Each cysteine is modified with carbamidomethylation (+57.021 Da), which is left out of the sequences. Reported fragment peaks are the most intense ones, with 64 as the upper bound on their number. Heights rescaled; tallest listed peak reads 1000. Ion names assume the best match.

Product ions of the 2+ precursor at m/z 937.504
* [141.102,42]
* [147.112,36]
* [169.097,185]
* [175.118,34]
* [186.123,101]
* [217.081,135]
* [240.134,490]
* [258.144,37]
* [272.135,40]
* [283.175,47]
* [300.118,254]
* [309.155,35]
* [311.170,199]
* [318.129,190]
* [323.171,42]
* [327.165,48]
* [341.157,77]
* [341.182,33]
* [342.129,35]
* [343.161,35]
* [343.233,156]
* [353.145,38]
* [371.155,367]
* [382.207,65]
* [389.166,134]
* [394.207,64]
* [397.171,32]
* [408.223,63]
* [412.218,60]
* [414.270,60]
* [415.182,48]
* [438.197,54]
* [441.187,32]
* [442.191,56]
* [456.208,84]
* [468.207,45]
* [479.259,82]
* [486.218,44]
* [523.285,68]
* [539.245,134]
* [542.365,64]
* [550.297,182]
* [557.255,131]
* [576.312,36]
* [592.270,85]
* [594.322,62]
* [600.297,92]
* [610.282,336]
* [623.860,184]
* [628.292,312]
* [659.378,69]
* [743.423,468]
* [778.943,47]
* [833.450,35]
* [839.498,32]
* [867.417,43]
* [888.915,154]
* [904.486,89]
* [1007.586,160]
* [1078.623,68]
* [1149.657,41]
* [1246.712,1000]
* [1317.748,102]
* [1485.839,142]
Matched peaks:
| m/z | ion |
|---|---|
| 141.10 | internal-AP-28 |
| 147.11 | y1 |
| 169.10 | internal-AP |
| 217.08 | b2 |
| 240.13 | internal-APA |
| 258.14 | internal-EK |
| 300.12 | b3-18 |
| 311.17 | internal-APAA |
| 318.13 | b3 |
| 341.18 | internal-TAPA |
| 343.23 | y3 |
| 371.16 | b4-18 |
| 389.17 | b4 |
| 408.22 | internal-PAAPA |
| 414.27 | y4 |
| 468.21 | b5-18 |
| 479.26 | internal-PAAPAA |
| 486.22 | b5 |
| 523.29 | internal-PPAEK |
| 539.25 | b6-18 |
| 542.37 | y5 |
| 557.26 | b6 |
| 594.32 | internal-PPAEKA |
| 600.30 | a7 |
| 610.28 | b7-18 |
| 623.86 | y13^2 |
| 628.29 | b7 |
| 659.38 | y14^2 |
| 743.42 | y16^2 |
| 778.94 | y17^2 |
| 839.50 | y8 |
| 867.42 | b10 |
| 1007.59 | y10 |
| 1078.62 | y11 |
| 1149.66 | y12 |
| 1246.71 | y13 |
| 1317.75 | y14 |
| 1485.84 | y16 |
Possible peptides:
#1 SETAPAAPAAAPPAEKAPVK: firm
Bond coverage: 14 of 19
Source protein: Histone H1.2 (H1-2, P16403)
Residues: 2-21
Taxon: Homo sapiens
Measured neutral mass: 1872.993 Da
Residues whose order the peaks leave open: S1-E2, A11-P12, P13-E15, P18-V19

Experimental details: The sample was taken from Homo sapiens. Sample details: method: strong cation exchange fractionation; extract: strong cation exchange peptide fraction; fraction: SCX fraction 3. The proteins had been digested by trypsin. Which fragmentation method? HCD.